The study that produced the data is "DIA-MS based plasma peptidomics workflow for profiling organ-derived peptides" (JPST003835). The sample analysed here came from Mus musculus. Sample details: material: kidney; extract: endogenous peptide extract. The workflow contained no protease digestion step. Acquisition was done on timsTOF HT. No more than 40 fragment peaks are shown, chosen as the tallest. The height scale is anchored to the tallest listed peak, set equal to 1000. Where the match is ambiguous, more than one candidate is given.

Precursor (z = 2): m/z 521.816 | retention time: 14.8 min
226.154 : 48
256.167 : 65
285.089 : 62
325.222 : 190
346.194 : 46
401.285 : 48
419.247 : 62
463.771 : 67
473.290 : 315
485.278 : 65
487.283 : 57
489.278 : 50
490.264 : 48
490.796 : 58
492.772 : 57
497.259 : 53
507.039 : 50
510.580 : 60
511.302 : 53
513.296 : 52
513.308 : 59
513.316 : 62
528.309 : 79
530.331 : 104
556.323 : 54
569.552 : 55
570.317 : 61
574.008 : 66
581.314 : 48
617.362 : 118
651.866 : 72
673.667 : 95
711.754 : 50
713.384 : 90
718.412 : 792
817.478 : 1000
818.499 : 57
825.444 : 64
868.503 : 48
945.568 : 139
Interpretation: PKVTSELLR, probability 99%
Calculated monoisotopic mass: 1041.6182 Da
Share of listed intensity explained: 62%
Bond coverage: 7 of 8
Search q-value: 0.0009
Measured neutral mass: 1041.617 Da
Order not shown by the fragments: none
What each peak is: 226.154 b(2), 325.222 b(3), 401.285 y(3), 473.290 y(8)++, 513.308 b(5), 530.331 y(4), 617.362 y(5), 718.412 y(6), 817.478 y(7), 868.503 b(8), 945.568 y(8)